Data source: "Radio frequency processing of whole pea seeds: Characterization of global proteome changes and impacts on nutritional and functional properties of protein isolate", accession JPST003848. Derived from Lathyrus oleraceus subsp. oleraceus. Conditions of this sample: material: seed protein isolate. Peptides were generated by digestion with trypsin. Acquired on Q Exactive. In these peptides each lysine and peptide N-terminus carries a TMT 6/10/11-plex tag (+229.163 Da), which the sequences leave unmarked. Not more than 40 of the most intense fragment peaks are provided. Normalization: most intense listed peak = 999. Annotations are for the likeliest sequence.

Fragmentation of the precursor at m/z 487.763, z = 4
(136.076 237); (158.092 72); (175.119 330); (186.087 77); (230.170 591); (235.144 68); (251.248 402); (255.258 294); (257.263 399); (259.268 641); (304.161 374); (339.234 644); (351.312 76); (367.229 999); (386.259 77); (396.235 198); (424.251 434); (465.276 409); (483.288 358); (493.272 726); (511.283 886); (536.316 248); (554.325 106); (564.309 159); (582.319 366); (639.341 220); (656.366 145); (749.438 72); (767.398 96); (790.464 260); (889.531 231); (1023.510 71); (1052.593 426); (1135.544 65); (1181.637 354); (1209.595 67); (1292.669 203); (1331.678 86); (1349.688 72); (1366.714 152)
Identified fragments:
  175.12 y1 +R
  304.16 y2 +E
  790.46 y4 +KE
  889.53 y5 +V
  1052.59 y6 +Y
  1181.64 y7 +E
  1366.71 y9 +GQ
  367.23 b1 +H
  424.25 b2 +G
  511.28 b3 +S
  582.32 b4 +A
  639.34 b5 +G
  767.40 b6 +Q
  158.09 y1-NH3
  1292.67 y8-NH3
  1349.69 y9-NH3
  493.27 b3-H2O
  564.31 b4-H2O
  339.23 a1
  483.29 a3
  554.33 a4
  186.09 internal GQ
  749.44 internal EYVK
  136.08 imm(Y)
  230.17 intact tag
Match: HGSAGQEYVKEER [99%]
PTMs: only the fixed ones
Elemental formula: C78[13C]8H136N22[15N]2O27
Theoretical neutral mass: 1947.0216 Da
Backbone bonds with an ion: 11 of 12
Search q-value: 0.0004
Neutral mass: 1947.023 Da
Stretches of unproven order: K10-E11